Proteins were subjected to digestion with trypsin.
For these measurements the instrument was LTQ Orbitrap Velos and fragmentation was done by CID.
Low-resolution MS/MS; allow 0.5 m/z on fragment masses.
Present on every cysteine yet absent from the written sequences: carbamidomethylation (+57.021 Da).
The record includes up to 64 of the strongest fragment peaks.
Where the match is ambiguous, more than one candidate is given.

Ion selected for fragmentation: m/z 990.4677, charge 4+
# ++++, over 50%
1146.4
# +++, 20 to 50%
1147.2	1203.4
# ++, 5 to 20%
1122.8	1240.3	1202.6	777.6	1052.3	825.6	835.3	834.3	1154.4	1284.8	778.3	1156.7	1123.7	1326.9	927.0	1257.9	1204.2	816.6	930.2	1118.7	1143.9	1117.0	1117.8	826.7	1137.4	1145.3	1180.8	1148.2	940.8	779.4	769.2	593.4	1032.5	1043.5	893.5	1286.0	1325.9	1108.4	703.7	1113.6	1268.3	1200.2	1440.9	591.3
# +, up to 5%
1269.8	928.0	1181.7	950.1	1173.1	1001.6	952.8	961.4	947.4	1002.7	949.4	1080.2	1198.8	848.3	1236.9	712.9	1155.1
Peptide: HLIQTPSGCGEQN(deam)MIGMTPTVIAVHYLDSTDQWEK selected as M+1 (40%); alternatively HLIQTPSGCGEQ(deam)N(deam)MIGMTPTVIAVHYLDSTDQWEK (25%); alternatively HLIQ(deam)TPSGCGEQNMIGMTPTVIAVHYLDSTDQWEK selected as M+1 (20%)
Protein match: Complement C3 (C3, Q2UVX4); Neutral mass: 3957.842 Da (M+1 peak)
Peak annotations, assuming the first: 593.4 (b_5), 777.6 (b_7), 816.6 (b_8-H2O), 834.3 (b_8 or b_15++), 893.5 (y_7), 927.0 (y_24+++), 1001.6 (y_17++), 1052.3 (y_18++), 1118.7 (b_21-H2O++), 1122.8 (y_30+++), 1146.4 (y_20++), 1180.8 (b_11), 1181.7 (b_11 13C), 1202.6 (y_21++), 1268.3 (y_22++), 1284.8 (y_10), 1286.0 (y_10 13C), 1325.9 (y_23++)